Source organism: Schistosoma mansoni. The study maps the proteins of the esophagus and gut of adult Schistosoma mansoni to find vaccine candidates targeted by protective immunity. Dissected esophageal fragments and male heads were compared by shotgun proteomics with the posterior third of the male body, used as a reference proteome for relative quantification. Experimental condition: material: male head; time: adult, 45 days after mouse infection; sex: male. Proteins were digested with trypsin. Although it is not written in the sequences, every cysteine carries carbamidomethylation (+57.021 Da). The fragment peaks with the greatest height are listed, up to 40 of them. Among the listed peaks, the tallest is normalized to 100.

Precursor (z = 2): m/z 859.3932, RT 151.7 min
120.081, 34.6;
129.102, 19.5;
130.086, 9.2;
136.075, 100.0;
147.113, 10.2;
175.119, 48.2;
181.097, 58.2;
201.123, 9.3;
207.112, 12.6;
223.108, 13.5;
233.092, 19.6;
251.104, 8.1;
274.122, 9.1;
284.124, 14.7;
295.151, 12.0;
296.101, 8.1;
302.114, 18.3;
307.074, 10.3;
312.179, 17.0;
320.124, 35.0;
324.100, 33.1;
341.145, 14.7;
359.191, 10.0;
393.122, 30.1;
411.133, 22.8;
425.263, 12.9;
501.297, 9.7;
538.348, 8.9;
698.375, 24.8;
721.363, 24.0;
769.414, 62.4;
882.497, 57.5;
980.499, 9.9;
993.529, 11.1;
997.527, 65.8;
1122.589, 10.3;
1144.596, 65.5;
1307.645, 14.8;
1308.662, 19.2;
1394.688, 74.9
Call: YCSYFDIACLLHR (prob. 99%)
Molecular formula: C77H112N20O21S2; Calculated monoisotopic mass: 1716.7752 Da; Mass error: -2.0 ppm; Bonds covered: 11 of 12; Precursor neutral mass: 1716.772 Da; Order not shown by the fragments: Y1-C2
Peak assignments:
ion	m/z
y1	175.119
y2	312.179
y3	425.263
y4	538.348
y5	698.375
y6	769.414
y7	882.497
y8	997.527
y9	1144.596
y10	1307.645
y11	1394.688
b2	324.100
b3	411.133
y2-NH3	295.151
y8-NH3	980.499
b3-H2O	393.122
a2	296.101
SY-CO internal	223.108
SY-H2O internal	233.092
SY internal	251.104
CL internal	274.122
F immonium	120.081
Y immonium	136.075